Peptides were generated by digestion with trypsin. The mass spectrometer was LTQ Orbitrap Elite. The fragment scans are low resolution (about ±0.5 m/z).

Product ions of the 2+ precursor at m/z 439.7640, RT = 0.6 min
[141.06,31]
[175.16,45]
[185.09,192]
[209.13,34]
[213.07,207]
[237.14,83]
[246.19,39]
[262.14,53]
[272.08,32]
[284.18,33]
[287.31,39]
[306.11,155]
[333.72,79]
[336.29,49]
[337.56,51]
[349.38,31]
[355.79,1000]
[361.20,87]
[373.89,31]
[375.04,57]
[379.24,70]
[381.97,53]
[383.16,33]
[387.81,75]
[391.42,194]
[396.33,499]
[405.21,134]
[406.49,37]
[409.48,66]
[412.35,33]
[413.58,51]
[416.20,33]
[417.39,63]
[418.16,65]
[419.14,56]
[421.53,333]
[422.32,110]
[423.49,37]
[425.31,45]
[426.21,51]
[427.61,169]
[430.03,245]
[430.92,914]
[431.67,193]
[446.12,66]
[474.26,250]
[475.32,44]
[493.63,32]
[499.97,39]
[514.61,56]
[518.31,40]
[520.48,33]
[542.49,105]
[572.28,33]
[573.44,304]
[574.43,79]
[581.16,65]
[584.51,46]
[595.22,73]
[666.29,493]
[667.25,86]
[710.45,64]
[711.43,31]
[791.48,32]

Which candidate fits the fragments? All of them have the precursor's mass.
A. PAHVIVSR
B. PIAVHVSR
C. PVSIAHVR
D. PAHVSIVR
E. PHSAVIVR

Candidate A: PAHVIVSR.

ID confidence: confident
Fragment ions: 141.06 a2, 175.16 y1, 262.14 y2, 306.11 b3, 355.79 y6(2+), 361.20 y3, 391.42 y7(2+), 405.21 b4, 430.92 parent-18(2+), 474.26 y4, 475.32 y4 isotope, 518.31 b5, 573.44 y5, 574.43 y5 isotope, 710.45 y6, 711.43 y6 isotope